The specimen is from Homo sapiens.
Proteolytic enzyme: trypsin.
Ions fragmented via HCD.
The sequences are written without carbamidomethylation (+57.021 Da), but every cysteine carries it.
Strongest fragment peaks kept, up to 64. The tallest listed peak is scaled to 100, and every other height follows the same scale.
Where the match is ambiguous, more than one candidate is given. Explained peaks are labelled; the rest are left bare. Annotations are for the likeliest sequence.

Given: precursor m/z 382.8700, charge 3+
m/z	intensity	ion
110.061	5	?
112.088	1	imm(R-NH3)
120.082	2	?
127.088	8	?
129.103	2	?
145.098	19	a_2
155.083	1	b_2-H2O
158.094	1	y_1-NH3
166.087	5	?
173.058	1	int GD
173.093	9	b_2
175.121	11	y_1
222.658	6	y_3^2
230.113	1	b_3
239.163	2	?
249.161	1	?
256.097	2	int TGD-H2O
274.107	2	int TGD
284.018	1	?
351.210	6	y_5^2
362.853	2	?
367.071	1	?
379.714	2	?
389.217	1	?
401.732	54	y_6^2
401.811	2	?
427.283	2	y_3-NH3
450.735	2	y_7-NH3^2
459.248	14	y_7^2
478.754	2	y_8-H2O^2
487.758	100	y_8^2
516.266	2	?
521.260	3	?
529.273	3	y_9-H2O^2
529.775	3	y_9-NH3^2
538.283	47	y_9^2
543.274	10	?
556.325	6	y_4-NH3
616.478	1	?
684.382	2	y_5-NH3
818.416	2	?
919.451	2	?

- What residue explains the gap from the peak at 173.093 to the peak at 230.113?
  The residue mass of glycine (G) is 57.021, which matches the gap of 57.020.

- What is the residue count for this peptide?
  10 residues.

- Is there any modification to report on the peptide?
  No.

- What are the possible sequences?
  ATGDTQELRR (prob. 0.99)

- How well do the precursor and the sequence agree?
  That is an error of +8.1 ppm, since the calculated m/z is 382.8669.

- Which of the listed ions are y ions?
  y1, y3, y5, y6, y7, y8 and y9.

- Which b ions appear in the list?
  b2 and b3.